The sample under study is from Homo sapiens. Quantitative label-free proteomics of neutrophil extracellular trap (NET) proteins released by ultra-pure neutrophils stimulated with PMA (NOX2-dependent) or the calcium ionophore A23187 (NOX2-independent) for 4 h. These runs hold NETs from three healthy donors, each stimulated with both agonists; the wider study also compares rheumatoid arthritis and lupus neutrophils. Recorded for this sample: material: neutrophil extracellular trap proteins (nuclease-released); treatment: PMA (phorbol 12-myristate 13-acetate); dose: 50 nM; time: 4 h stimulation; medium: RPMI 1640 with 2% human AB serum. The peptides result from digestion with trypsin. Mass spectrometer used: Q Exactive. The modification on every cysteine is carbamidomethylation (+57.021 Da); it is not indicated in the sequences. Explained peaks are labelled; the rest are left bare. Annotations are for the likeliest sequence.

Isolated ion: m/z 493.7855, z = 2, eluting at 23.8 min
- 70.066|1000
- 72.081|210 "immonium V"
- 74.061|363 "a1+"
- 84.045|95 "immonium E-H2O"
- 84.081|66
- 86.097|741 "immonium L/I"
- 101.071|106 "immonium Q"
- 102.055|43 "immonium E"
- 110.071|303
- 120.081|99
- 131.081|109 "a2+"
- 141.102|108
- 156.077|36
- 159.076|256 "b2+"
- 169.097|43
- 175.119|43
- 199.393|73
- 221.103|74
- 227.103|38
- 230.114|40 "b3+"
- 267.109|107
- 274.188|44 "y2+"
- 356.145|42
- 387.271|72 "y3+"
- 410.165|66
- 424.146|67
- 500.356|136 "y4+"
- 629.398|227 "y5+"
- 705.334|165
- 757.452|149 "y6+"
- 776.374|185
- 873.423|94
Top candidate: TGAQELLRV, 0.99
Mods: none | Monoisotopic mass: 985.5556 Da | Explained intensity: 50% | Bond coverage: 6 of 8 | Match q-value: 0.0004 | Taxon: Homo sapiens | Observed mass: 985.556 Da | Termini: one end was not made by the enzyme